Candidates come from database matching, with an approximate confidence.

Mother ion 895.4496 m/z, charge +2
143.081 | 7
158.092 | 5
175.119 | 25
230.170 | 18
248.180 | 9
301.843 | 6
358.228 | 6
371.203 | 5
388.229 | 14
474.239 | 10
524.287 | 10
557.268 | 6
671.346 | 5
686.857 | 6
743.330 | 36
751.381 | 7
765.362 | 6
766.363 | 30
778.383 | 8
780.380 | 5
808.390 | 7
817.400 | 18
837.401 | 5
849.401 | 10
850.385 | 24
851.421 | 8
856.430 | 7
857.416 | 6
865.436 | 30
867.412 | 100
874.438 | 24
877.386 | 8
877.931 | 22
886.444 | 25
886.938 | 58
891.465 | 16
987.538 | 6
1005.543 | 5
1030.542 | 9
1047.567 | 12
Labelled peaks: 886.938 (p-NH3^2+), 743.330 (b7), 175.119 (y1), 886.444 (p-H2O^2+), 874.438 (y7-NH3), 891.465 (y7), 388.229 (y3), 1047.567 (y8), 524.287 (y8^2+), 1030.542 (y8-NH3), 851.421 (y14-NH3^2+), 778.383 (y6), 808.390 (b14^2+), 751.381 (y12-NH3^2+), 143.081 (b2), 686.857 (y11-NH3^2+), 557.268 (b5), 158.092 (y1-NH3), 371.203 (y3-NH3)
Likeliest peptide: AAEERADRLFNENVR [secure, 99%]
Formula: C74H120N26O26
Calculated mass: 1788.8867 Da
Precursor error: -1.2 ppm
Intensity explained: 46%
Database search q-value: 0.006
Source protein: Paramyosin (A0A286QYA2)
Residues: 673-687
Neutral mass: 1788.885 Da
Residues the ladder does not order: E3-R5, A6-D7, F10-E12, N13-V14

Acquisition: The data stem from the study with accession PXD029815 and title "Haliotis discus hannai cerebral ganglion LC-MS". The sample was prepared from Haliotis discus hannai. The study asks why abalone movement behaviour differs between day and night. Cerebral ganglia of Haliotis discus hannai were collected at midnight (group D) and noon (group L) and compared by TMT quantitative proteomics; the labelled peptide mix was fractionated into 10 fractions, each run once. Sample details: run type: fraction series; material: cerebral ganglion; time of day: 00:00 (group D) and 12:00 (group L) mixed in TMT set. Protein cleavage by trypsin. Mass spectrometer: LTQ FT. Fragmentation method: HCD.